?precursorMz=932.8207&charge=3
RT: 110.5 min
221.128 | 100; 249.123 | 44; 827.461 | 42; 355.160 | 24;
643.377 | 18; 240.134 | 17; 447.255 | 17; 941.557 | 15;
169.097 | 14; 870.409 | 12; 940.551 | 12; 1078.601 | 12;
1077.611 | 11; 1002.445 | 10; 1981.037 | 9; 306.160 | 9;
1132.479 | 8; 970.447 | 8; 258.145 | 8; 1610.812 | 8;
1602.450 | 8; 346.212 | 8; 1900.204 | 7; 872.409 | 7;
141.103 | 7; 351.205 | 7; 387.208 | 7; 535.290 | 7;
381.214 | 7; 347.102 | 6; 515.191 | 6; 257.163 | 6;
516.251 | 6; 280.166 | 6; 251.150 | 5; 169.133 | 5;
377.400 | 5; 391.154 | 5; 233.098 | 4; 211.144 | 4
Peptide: TFLPAADC[Carbamidomethyl]LLEMMILHLPSPVTAQK - 90%
Modified residues: carbamidomethylation on C8
Calculated monoisotopic mass: 2795.4424 Da
Error: -0.8 ppm
Explained intensity: 71%
Bond coverage: 7 of 24
Protein: Elongation factor 2 (MMYC01_204380, A0A175W8E2)
Protein positions: 327-351
Protein's organism: Madurella mycetomatis
Order not fixed by the main ion series: T1-F2, L3-L15, P18-S19, P20-V21, A23-K25
Ion assignments: 141.103 (int(PA-CO)), 169.097 (int(PA)), 211.144 (int(LP)), 221.128 (a2), 240.134 (int(PAA)), 249.123 (b2), 251.150 (int(LH)), 257.163 (y2-H2O), 258.145 (y2-NH3), 346.212 (y3), 347.102 (int(ADC[Carbamidomethyl])), 355.160 (int(PAAD)), 381.214 (int(PSPV)), 387.208 (int(C[Carbamidomethyl]LL)), 447.255 (y4), 515.191 (int(PAADC[Carbamidomethyl])), 516.251 (int(C[Carbamidomethyl]LLE)), 643.377 (y6), 827.461 (y8), 940.551 (y9), 1077.611 (y10)

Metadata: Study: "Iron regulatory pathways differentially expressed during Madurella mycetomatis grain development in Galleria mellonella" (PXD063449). The sample was prepared from Madurella mycetomatis. Conditions of this sample: strain: MM55; material: mycelia; treatment: iron limitation; time: 7 days; medium: iron-deplete yeast nitrogen base with glucose and glutamine, pH 6.5; extract: SDS lysate, FASP tryptic digest. The protease here was trypsin. MS instrument: Q Exactive | fragmentation: HCD.